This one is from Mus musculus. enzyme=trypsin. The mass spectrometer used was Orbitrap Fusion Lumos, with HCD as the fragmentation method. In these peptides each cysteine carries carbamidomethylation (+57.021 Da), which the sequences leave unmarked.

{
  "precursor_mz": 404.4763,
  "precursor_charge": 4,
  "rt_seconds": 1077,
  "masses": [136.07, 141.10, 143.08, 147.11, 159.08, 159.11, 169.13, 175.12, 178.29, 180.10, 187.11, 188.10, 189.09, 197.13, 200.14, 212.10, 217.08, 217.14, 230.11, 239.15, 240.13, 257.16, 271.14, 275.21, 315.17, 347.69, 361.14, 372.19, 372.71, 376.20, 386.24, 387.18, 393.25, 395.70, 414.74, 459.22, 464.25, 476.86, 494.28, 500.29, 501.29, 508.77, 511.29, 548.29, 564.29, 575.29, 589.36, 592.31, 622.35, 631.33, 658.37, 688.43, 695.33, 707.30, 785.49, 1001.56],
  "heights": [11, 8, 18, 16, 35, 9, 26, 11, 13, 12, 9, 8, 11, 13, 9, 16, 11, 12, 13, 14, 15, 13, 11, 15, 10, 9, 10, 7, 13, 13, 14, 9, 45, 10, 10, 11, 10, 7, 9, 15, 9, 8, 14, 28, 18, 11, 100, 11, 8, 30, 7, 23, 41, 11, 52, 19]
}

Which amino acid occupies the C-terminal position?
Lysine, written K.

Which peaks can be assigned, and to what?
143.08 [internal AA], 147.11 [y1], 159.08 [b2], 159.11 [internal VS-CO], 187.11 [internal VS], 189.09 [internal SE-CO], 197.13 [y5³⁺], 212.10 [b3-H2O], 217.08 [internal SE], 230.11 [b3], 257.16 [internal QK], 275.21 [y2], 315.17 [internal SVQ], 372.19 [b5], 386.24 [y3-NH3], 393.25 [y7²⁺], 459.22 [internal K(gg)SE], 501.29 [y9²⁺], 511.29 [internal PVSVQ], 589.36 [y5], 622.35 [y10²⁺], 688.43 [y6], 785.49 [y7], 1001.56 [y9]

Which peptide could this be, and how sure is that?
ASAAAK(gg)SEPVSVQKK
Confidence: 99%

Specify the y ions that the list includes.
y1, y2, y5, y6, y7, y9 and y10.

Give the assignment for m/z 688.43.
The ion observed at m/z 688.43 is y6. It represents the last 6 residues (VSVQKK), charge 1+.